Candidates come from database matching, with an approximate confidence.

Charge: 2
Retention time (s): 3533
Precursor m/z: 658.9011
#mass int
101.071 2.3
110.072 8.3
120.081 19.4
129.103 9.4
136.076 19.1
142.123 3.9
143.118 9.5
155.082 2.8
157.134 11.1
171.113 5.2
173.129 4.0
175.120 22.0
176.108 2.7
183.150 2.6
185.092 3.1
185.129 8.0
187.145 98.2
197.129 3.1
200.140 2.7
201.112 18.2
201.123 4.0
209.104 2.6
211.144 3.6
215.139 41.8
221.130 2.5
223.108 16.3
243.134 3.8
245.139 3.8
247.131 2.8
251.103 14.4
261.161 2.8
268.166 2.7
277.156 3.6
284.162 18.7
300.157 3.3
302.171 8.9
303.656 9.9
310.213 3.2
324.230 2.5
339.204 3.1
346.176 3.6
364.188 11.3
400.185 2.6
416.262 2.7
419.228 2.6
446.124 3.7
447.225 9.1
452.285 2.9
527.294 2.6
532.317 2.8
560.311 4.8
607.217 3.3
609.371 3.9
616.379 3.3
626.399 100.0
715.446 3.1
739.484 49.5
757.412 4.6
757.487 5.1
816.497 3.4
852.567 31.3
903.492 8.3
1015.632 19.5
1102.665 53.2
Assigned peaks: 101.071 imm. Q; 136.076 imm. Y; 173.129 internal LS-CO; 175.120 y1; 183.150 internal LP-CO; 187.145 a2; 197.129 b2-H2O; 201.123 internal LS; 211.144 internal LP; 215.139 b2; 223.108 internal SY-CO; 251.103 internal SY; 277.156 internal YL; 284.162 b3-H2O; 302.171 b3; 324.230 internal LLP; 346.176 internal LSY-H2O; 364.188 internal LSY; 416.262 y3; 447.225 b4-H2O; 452.285 internal PLLQ; 560.311 b5-H2O; 609.371 y5-NH3; 626.399 y5; 739.484 y6; 852.567 y7; 1015.632 y8; 1102.665 y9
Sequence: TLSYLLPLLQR
Probability correct: 99%
PTMs: none
Formula: C62H105N15O16
Calculated monoisotopic mass: 1315.7864 Da
Error: +1.0 ppm
Bonds covered: 7 of 10
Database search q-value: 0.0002
Protein: Probable ATP-dependent RNA helicase DDX28 (DDX28, Q9NUL7)
Observed mass: 1315.788 Da

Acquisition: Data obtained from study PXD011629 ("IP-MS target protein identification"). Sample details: material: SDS-PAGE gel band of immunoprecipitate; treatment: immunoprecipitation with monoclonal antibody; extract: antibody pull-down, in-gel digest. Proteins were digested with trypsin. The technique used to fragment the peptides was HCD.